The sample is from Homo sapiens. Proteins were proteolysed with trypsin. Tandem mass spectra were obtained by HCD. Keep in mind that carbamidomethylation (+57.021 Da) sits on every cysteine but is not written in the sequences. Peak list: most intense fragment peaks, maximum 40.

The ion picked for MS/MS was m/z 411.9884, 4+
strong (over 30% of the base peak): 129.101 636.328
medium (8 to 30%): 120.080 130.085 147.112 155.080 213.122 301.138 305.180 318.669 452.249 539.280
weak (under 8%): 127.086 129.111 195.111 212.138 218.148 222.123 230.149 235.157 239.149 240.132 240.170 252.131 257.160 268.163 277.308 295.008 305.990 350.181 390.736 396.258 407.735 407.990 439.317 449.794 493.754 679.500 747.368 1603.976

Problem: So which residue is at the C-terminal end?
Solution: Lysine, i.e. K.

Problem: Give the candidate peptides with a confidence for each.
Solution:
1. TKGPLKQKQPSFSAK | very strong

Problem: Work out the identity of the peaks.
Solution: 147.112 y1, 218.148 y2, 305.180 y3, 452.249 y4, 539.280 y5, 636.328 y6, 318.669 y6++, 230.149 b2, 129.101 y1-H2O, 130.085 y1-NH3, 747.368 y7-NH3, 212.138 b2-H2O, 213.122 b2-NH3, 407.735 parent-NH3++++, 127.086 int. GP-CO, 155.080 int. GP, 257.160 int. KQ, 268.163 int. GPL, 396.258 int. KGPL, 120.080 imm. F

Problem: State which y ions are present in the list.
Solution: y1, y2, y3, y4, y5 and y6.

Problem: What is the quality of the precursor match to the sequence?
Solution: The theoretical value, m/z 411.9912, yields a relative error of -6.9 ppm.

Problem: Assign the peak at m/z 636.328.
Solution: m/z: 636.328 | Ion: y6 | Description: the last 6 residues (PSFSAK), charge 1+